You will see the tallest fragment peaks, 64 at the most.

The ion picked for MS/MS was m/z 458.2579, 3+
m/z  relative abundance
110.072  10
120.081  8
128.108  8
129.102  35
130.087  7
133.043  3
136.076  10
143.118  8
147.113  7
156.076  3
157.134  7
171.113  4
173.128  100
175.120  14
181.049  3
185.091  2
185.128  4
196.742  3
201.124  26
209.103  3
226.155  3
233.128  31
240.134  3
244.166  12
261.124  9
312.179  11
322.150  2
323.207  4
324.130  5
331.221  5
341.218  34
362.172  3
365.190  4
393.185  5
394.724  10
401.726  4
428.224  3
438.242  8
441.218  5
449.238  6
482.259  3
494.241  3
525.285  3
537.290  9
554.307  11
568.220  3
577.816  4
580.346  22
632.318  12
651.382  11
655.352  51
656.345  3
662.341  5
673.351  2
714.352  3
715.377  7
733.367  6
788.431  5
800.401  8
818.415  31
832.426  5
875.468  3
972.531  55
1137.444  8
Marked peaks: y1+ +K = 147.113, y2+ +P = 244.166, y3+ +P = 341.218, y3++ = 171.113, y6+ +PAA = 580.346, y7+ +A = 651.382, y8++ +H = 394.724, y9+ +S = 875.468, y9++ = 438.242, y10+ +P = 972.531, y11++ +T = 537.290, b2+ +SI = 201.124, y1-H2O+ = 129.102, y1-NH3+ = 130.087, y2-H2O+ = 226.155, y3-H2O+ = 323.207, y12-H2O++ = 577.816, a2+ = 173.128, internal PS = 185.091, internal HA = 209.103, internal APA = 240.134, internal PSH = 322.150, Imm-H = 110.072
ID: SIVTPSHAPAAPPK
Certainty: very strong
Theoretical neutral mass: 1371.7510 Da
Cleavages seen: 10 of 13
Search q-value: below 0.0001
Protein's organism: Sordaria macrospora
Residues the ladder does not order: S1-I2, P9-A11

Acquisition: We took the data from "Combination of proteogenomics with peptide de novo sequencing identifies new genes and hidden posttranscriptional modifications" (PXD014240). Biological source: Sordaria macrospora. Conditions of this sample: strain: R19027 (wild type); genotype: wild type; genome: PRJNA391581; material: mycelium; time: 7 days; medium: BMM liquid medium; method: trypsin digestion, pH 8. Digestion enzyme: trypsin.